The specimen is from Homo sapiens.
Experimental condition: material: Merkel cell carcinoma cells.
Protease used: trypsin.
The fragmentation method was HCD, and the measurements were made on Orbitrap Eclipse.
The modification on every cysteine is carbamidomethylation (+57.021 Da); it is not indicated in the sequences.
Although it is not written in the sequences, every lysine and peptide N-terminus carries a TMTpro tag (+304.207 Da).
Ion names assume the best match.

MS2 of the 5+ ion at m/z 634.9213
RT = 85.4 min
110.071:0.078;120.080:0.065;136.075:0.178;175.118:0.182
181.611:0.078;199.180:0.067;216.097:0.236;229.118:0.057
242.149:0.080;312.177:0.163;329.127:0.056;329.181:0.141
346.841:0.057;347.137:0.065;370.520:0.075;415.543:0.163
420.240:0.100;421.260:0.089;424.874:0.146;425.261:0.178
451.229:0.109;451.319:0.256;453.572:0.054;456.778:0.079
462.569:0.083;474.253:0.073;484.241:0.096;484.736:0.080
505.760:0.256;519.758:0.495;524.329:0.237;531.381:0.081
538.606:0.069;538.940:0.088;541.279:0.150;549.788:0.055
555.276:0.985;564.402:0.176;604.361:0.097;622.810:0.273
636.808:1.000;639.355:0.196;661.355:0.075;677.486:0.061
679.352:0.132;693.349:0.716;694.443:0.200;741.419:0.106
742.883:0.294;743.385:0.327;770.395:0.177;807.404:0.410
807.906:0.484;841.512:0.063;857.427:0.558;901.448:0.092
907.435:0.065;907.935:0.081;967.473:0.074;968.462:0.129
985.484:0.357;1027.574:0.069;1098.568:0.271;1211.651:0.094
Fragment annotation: y1 +R at 175.12, y2 +H at 312.18, y3 +L at 425.26, y4 +V at 524.33, y5 +D at 639.36, y6 +M at 770.40, y7 +S at 857.43, y8 +Q at 985.48, y9 +L at 1098.57, y9^2+ at 549.79, y10 +L at 1211.65, b1 +D at 420.24, b3 +LA at 604.36, b4 +H at 741.42, b5 +C at 901.45, b5^2+ at 451.23, b6^2+ +H at 519.76, b6^3+ at 346.84, b7^2+ +A at 555.28, b7^3+ at 370.52, b8^2+ +Y at 636.81, b8^3+ at 424.87, b9^2+ +L at 693.35, b9^3+ at 462.57, b10^2+ +V at 742.88, b11^2+ +E at 807.40, b11^3+ at 538.61, y8-H2O at 967.47, y8-NH3 at 968.46, y8-H2O^2+ at 484.24, y8-NH3^2+ at 484.74, y9-NH3^2+ at 541.28, y11-H2O^2+ at 661.36, b13-H2O^2+ at 907.44, internal-SQ at 216.10, internal-VE at 229.12, internal-QL at 242.15, internal-MSQ-H2O at 329.13, internal-SQL at 329.18, internal-MSQ at 347.14, Imm-H at 110.07, Imm-Y at 136.08, b11^3+ isotope at 538.94, b10^2+ isotope at 743.39, b11^2+ isotope at 807.91, b13-H2O^2+ isotope at 907.94
Top candidate: DLAHCHAYLVEMSQLLQSMDVLHR (prob. 0.99)
Elemental formula: C131[13C]7H221N37[15N]2O40S3 | Monoisotopic mass: 3169.5796 Da | Precursor mass error: -3.0 ppm | Explained intensity: 81% | Cleavages seen: 20 of 23 | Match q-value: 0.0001 | Observed mass: 3169.570 Da